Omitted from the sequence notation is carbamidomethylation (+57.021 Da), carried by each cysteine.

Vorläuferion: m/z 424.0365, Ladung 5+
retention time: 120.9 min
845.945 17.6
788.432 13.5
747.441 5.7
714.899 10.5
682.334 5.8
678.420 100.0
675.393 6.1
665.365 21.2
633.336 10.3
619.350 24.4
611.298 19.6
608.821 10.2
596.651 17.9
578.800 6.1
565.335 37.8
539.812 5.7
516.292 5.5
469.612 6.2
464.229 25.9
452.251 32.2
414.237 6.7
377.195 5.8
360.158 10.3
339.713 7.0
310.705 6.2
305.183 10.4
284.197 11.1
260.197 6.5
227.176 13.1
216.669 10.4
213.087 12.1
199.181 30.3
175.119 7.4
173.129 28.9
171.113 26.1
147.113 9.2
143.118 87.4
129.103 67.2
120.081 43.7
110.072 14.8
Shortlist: {"SLKPDFVLIRQHAFSMAR": 0.99}
Modified residues: none; Elemental formula: C96H154N28O24S; Calculated mass: 2115.1411 Da; Error: +2.3 ppm; Intensity explained: 32%; Protein match: Synapsin-1 (SYN1, P17600); Protein positions: 177-194; Taxon: Homo sapiens; Order not fixed by the main ion series: S1-K3, I9-H12, M16-A17
Fragment matches: 110.07 Imm-H, 120.08 Imm-F, 173.13 a2, 175.12 y1, 360.16 internal PDF, 377.20 y3, 464.23 y4, 596.65 y15 3+, 608.82 y10 2+, 611.30 y5, 665.37 y11 2+, 682.33 y6, 714.90 y12 2+, 788.43 y13 2+, 845.95 y14 2+
Another precursor seems to contribute: GILLFGTK [z=2] - 147.11 y1, 171.11 b2, 284.20 b3, 305.18 y3, 452.25 y4, 565.34 y5, 678.42 y6

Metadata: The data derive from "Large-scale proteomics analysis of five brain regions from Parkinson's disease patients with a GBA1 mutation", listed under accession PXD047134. The sample comes from Homo sapiens. Sample details: material: brain tissue; clinical group: idiopathic Parkinson's disease. Digestion: trypsin. Spectra from Q Exactive HF, fragmentation method HCD.